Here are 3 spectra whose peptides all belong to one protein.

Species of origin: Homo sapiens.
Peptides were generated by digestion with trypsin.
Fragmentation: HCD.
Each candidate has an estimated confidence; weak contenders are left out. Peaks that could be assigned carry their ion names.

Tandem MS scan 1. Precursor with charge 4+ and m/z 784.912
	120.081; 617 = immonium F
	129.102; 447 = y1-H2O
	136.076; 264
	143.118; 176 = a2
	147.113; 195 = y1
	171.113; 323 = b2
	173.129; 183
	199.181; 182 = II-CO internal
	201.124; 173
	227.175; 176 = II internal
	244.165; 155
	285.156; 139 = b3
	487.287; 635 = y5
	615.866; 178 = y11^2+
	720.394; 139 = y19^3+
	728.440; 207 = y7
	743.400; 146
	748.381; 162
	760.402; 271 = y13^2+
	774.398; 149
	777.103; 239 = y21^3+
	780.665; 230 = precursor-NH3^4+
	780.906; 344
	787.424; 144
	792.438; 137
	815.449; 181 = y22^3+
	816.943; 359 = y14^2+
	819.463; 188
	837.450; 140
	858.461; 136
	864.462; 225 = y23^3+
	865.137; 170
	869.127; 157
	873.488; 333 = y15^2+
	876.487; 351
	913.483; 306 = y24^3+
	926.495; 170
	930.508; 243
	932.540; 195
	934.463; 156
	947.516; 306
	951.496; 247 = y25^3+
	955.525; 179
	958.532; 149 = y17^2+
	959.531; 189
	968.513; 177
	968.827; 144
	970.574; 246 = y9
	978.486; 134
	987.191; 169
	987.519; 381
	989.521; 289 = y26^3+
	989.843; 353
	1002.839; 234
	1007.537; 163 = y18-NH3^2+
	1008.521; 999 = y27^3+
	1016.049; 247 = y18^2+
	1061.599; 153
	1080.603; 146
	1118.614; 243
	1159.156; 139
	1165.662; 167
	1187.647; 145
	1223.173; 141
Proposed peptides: {"IGNNFM[Oxidation]DGLKDGIILC[Carbamidomethyl]EFINKLQPGSVK": 0.99}

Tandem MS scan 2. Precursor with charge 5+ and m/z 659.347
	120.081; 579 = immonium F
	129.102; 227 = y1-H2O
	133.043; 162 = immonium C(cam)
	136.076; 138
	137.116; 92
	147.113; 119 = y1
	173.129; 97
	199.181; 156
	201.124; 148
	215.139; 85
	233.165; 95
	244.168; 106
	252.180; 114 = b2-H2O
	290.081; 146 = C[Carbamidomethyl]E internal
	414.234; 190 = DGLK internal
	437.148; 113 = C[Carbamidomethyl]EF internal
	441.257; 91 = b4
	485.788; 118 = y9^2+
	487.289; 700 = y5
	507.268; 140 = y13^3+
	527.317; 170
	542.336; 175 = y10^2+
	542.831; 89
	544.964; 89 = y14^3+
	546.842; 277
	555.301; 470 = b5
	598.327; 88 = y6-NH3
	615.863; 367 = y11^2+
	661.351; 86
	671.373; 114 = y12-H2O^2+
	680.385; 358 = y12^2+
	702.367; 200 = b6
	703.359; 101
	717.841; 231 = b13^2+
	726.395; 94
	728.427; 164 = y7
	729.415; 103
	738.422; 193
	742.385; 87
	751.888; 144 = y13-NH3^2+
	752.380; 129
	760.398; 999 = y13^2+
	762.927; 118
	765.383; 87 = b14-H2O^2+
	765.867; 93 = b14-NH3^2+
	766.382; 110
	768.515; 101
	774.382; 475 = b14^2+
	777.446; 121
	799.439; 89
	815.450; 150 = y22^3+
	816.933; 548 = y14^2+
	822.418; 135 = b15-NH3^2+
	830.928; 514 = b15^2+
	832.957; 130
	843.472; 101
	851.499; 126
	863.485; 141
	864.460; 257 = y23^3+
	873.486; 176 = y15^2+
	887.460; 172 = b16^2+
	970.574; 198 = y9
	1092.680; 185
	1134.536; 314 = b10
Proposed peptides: {"RIGNNFM[Oxidation]DGLKDGIILC[Carbamidomethyl]EFINKLQPGSVK": 0.90}

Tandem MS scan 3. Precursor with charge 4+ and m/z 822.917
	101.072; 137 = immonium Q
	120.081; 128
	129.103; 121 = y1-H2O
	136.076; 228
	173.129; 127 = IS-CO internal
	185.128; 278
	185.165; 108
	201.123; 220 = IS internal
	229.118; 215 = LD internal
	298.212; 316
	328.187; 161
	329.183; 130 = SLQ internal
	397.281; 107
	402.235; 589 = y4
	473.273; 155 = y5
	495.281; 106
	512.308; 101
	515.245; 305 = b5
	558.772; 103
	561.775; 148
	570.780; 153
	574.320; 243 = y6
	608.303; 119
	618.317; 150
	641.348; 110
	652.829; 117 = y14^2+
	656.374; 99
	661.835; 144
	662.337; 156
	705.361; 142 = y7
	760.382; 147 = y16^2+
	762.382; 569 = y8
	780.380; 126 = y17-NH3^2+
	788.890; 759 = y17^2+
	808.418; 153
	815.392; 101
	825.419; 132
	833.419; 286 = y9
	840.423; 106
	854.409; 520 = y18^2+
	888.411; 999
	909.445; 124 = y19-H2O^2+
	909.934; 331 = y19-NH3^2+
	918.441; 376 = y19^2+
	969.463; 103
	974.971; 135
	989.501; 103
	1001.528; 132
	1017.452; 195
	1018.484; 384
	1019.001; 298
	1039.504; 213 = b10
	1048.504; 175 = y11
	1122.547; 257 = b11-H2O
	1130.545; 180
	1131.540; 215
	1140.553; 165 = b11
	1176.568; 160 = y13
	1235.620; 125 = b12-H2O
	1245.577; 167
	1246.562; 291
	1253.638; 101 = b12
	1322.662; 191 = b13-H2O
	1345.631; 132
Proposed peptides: {"LGTDQPLDQATISLQMGTNKGASQAGMTAPGTK": 0.99}

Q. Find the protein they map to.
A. Calponin-1 (CNN1, P51911).

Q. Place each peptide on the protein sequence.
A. RIGNNFMDGLKDGIILCEFINKLQPGSVK (45-73), IGNNFMDGLKDGIILCEFINKLQPGSVK (46-73), LGTDQPLDQATISLQMGTNKGASQAGMTAPGTK (193-225).

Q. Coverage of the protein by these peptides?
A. 21% of the sequence (62 out of 297 residues).